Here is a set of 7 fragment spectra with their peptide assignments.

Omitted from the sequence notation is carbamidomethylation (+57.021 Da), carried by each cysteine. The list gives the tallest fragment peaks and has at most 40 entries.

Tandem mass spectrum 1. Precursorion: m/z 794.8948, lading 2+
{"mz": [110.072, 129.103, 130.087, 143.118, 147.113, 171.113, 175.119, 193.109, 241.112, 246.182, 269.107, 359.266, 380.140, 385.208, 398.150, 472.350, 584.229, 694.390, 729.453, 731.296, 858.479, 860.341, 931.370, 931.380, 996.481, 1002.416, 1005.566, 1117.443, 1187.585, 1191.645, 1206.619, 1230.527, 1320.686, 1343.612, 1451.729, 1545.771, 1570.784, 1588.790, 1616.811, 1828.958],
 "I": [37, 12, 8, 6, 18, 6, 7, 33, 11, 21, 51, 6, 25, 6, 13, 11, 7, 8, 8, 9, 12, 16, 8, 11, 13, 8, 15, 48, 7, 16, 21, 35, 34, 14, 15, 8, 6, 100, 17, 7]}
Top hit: HMEWFEAADLIVK, very high
Peak assignments:
| m/z | ion |
|---|---|
| 110.072 | immonium H |
| 129.103 | y1-H2O |
| 130.087 | y1-NH3 |
| 147.113 | y1 |
| 241.112 | a2 |
| 246.182 | y2 |
| 269.107 | b2 |
| 359.266 | y3 |
| 380.140 | b3-H2O |
| 398.150 | b3 |
| 472.350 | y4 |
| 584.229 | b4 |
| 729.453 | y7 |
| 731.296 | b5 |
| 860.341 | b6 |
| 931.380 | b7 |
| 1002.416 | b8 |
| 1005.566 | y9 |
| 1117.443 | b9 |
| 1191.645 | y10 |
| 1230.527 | b10 |
| 1320.686 | y11 |
| 1343.612 | b11 |
| 1451.729 | y12 |
| 1588.790 | precursor |

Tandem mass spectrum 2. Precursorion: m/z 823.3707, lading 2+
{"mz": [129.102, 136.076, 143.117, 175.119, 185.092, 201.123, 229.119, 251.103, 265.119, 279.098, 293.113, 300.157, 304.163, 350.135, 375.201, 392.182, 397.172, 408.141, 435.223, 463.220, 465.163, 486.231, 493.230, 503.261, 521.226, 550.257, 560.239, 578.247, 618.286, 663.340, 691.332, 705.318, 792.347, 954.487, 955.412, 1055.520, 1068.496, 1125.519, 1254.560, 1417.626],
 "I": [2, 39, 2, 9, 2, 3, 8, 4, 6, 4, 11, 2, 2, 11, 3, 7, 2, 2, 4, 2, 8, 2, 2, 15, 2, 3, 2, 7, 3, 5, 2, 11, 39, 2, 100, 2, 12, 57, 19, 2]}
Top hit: LDYEGIYSSDQAER, very high
Peak assignments:
| m/z | ion |
|---|---|
| 136.076 | immonium Y |
| 175.119 | y1 |
| 201.123 | a2 |
| 229.119 | b2 |
| 251.103 | int. YS |
| 265.119 | int. YE-CO |
| 279.098 | int. DY |
| 293.113 | int. YE |
| 300.157 | int. EGI |
| 304.163 | y2 |
| 350.135 | int. YEG |
| 375.201 | y3 |
| 392.182 | b3 |
| 408.141 | int. DYE |
| 463.220 | int. YEGI |
| 465.163 | int. DYEG |
| 486.231 | y4-NH3 |
| 493.230 | a4 |
| 503.261 | y4 |
| 521.226 | b4 |
| 560.239 | b5-H2O |
| 578.247 | b5 |
| 618.286 | y5 |
| 663.340 | a6 |
| 691.332 | b6 |
| 705.318 | y6 |
| 792.347 | y7 |
| 955.412 | y8 |
| 1068.496 | y9 |
| 1125.519 | y10 |
| 1254.560 | y11 |
| 1417.626 | y12 |

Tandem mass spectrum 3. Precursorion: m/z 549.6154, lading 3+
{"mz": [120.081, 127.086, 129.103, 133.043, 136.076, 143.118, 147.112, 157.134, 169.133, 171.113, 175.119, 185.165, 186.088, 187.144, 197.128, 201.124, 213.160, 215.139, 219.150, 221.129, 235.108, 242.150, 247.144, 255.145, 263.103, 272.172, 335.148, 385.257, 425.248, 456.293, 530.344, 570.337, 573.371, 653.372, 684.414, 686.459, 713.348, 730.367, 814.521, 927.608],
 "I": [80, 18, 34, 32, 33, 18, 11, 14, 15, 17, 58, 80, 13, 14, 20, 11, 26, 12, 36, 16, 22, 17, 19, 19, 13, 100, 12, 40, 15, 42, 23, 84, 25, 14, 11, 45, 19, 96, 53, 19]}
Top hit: LVDFNGGTLCNAIPR, very high
Peak assignments:
| m/z | ion |
|---|---|
| 120.081 | immonium F |
| 133.043 | immonium C(cam) |
| 175.119 | y1 |
| 185.165 | a2 |
| 186.088 | int. NA |
| 187.144 | int. TL-CO |
| 197.128 | int. TL-H2O |
| 213.160 | b2 |
| 215.139 | int. TL |
| 235.108 | int. DF-CO |
| 255.145 | y2-NH3 |
| 263.103 | int. DF |
| 272.172 | y2 |
| 385.257 | y3 |
| 456.293 | y4 |
| 570.337 | y5 |
| 713.348 | y6-NH3 |
| 730.367 | y6 |

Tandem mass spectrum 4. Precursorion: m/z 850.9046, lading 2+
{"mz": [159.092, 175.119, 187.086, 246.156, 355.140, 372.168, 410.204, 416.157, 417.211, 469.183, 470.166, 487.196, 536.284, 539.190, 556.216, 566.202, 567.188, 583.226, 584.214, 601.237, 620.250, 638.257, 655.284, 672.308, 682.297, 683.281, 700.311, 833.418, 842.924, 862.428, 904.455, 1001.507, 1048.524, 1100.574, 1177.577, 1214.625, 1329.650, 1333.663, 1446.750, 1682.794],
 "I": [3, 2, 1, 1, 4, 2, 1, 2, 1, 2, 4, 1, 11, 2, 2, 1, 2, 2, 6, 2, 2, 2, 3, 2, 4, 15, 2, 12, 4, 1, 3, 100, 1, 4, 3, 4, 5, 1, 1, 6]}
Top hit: QGWDNVPAPAEPTYR, very high
Peak assignments:
| m/z | ion |
|---|---|
| 159.092 | immonium W |
| 175.119 | y1 |
| 355.140 | b3-NH3 |
| 372.168 | b3 |
| 416.157 | int. WDN |
| 417.211 | y7(2+) |
| 469.183 | b4-H2O |
| 470.166 | b4-NH3 |
| 487.196 | b4 |
| 536.284 | y4 |
| 583.226 | b5-H2O |
| 584.214 | b5-NH3 |
| 601.237 | b5 |
| 672.308 | a6 |
| 682.297 | b6-H2O |
| 683.281 | b6-NH3 |
| 700.311 | b6 |
| 833.418 | y7 |
| 904.455 | y8 |
| 1001.507 | y9 |
| 1100.574 | y10 |
| 1214.625 | y11 |
| 1329.650 | y12 |

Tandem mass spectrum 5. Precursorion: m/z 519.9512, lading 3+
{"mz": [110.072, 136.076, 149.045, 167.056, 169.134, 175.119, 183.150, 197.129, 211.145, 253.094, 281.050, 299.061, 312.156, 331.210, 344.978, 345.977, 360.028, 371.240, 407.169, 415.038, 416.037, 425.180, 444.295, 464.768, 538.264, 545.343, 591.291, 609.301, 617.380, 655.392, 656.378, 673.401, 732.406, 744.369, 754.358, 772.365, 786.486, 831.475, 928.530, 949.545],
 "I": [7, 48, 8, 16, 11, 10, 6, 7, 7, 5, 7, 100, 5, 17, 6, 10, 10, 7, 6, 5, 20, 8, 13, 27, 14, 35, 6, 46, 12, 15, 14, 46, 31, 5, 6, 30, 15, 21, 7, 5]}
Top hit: HDATIAYLQTLGVR, very high
Peak assignments:
| m/z | ion |
|---|---|
| 110.072 | immonium H |
| 136.076 | immonium Y |
| 175.119 | y1 |
| 253.094 | b2 |
| 331.210 | y3 |
| 407.169 | b4-H2O |
| 425.180 | b4 |
| 444.295 | y4 |
| 538.264 | b5 |
| 545.343 | y5 |
| 591.291 | b6-H2O |
| 609.301 | b6 |
| 655.392 | y6-H2O |
| 656.378 | y6-NH3 |
| 673.401 | y6 |
| 744.369 | a7 |
| 754.358 | b7-H2O |
| 772.365 | b7 |
| 786.486 | y7 |
| 949.545 | y8 |

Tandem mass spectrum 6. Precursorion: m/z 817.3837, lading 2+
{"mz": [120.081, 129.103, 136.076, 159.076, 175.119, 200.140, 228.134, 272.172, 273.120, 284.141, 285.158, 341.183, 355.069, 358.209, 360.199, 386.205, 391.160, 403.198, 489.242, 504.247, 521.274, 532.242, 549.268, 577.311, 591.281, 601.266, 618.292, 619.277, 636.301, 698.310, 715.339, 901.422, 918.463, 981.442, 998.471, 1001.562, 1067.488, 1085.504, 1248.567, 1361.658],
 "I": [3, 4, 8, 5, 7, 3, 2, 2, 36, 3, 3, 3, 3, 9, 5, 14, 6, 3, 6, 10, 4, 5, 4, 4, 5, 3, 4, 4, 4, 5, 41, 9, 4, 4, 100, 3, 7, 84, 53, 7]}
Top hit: TGNLYSPWPEEANR, very high
Peak assignments:
| m/z | ion |
|---|---|
| 136.076 | immonium Y |
| 159.076 | b2 |
| 175.119 | y1 |
| 200.140 | int. NL-CO |
| 228.134 | int. NL |
| 273.120 | b3 |
| 284.141 | int. PW |
| 285.158 | int. GNL |
| 358.209 | a4 |
| 360.199 | y3 |
| 386.205 | b4 |
| 489.242 | y4 |
| 521.274 | a5 |
| 532.242 | b5-NH3 |
| 549.268 | b5 |
| 618.292 | y5 |
| 619.277 | b6-NH3 |
| 636.301 | b6 |
| 698.310 | y6-NH3 |
| 715.339 | y6 |
| 901.422 | y7 |
| 981.442 | y8-NH3 |
| 998.471 | y8 |
| 1067.488 | y9-H2O |
| 1085.504 | y9 |
| 1248.567 | y10 |
| 1361.658 | y11 |

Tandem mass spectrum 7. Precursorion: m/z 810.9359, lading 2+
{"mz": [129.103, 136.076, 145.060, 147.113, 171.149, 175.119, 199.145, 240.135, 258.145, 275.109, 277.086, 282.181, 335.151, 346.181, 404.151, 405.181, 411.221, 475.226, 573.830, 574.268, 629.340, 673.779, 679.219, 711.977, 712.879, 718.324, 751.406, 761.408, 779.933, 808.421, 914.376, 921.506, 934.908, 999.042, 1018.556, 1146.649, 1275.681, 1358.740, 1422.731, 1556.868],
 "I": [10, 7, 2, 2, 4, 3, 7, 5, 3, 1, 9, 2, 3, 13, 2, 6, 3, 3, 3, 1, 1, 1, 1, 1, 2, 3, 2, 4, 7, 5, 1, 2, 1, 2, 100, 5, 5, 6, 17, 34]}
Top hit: VVM[+15.9949]EKPLGTSLSTSR, very high
Peak assignments:
| m/z | ion |
|---|---|
| 171.149 | a2 |
| 175.119 | y1 |
| 199.145 | b2 |
| 240.135 | int. EK-H2O |
| 258.145 | int. EK |
| 277.086 | int. M[+15.9949]E |
| 282.181 | b3-CH4SO |
| 346.181 | b3 |
| 405.181 | int. M[+15.9949]EK |
| 475.226 | b4 |
| 573.830 | y11(2+) |
| 629.340 | y12-H2O(2+) |
| 751.406 | y7 |
| 761.408 | y14(2+) |
| 808.421 | y8 |
| 921.506 | y9 |
| 1018.556 | y10 |
| 1146.649 | y11 |
| 1275.681 | y12 |
| 1358.740 | y13-CH4SO |
| 1422.731 | y13 |

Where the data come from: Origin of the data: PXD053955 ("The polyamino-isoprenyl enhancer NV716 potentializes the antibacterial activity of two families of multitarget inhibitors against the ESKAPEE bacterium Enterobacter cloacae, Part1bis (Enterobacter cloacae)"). Derived from Enterobacter cloacae. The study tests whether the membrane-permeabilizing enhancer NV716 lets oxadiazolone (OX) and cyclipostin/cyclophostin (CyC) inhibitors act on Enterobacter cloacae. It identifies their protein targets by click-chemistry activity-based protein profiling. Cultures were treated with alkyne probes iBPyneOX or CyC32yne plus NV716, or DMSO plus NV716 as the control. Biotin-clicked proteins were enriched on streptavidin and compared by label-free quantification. Protein cleavage by trypsin. Instrument for these spectra: Q Exactive Plus. The peak lists were processed by MaxQuant, which moves fragments of known charge to their 1+ m/z.